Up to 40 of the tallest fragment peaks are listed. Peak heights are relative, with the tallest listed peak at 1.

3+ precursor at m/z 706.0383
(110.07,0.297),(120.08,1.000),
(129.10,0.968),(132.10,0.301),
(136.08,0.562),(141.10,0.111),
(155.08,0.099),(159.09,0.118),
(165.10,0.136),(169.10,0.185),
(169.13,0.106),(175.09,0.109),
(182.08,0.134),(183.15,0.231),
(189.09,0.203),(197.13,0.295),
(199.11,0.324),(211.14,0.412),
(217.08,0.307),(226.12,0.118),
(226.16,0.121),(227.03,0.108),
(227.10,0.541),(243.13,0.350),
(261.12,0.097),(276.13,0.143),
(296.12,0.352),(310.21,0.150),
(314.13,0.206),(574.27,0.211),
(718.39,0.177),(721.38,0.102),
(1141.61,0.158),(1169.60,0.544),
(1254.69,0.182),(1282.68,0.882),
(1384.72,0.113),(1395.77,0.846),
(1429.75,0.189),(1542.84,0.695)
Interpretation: MKKKSDPEGPALLFPESEL
Chance of being right: 0.90
Competing matches: -
Formula: C95H154N22O30S; Theoretical neutral mass: 2115.0922 Da; Backbone bonds with an ion: 6 of 18; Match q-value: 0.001; Protein match: Zinc transporter ZIP11 (SLC39A11, Q8N1S5); Protein's organism: Homo sapiens; Order not fixed by the main ion series: M1-D6, P7-A11, P15-E18
Ion assignments:
m/z 120.08: imm. F
m/z 132.10: y1
m/z 141.10: internal-PA-CO
m/z 155.08: internal-GP
m/z 169.10: internal-PA
m/z 189.09: internal-ES-CO
m/z 199.11: internal-PE-CO
m/z 217.08: internal-ES
m/z 226.12: internal-GPA
m/z 227.10: internal-PE
m/z 243.13: y2-H2O
m/z 296.12: internal-PES-H2O
m/z 314.13: internal-PES
m/z 574.27: y5
m/z 718.39: b6
m/z 1141.61: a11
m/z 1169.60: b11
m/z 1254.69: a12
m/z 1282.68: b12
m/z 1395.77: b13
m/z 1542.84: b14

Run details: Material from Homo sapiens was analysed. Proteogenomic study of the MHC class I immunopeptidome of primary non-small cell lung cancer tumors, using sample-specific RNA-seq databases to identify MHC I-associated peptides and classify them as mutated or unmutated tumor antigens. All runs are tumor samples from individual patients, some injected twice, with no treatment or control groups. Sample details: material: lung tumor tissue; clinical group: non-small cell lung carcinoma; extract: MHC class I immunoprecipitation (W6/32), eluted peptides. Sample preparation did not include digestion with a protease. Acquisition instrument: orbitrap.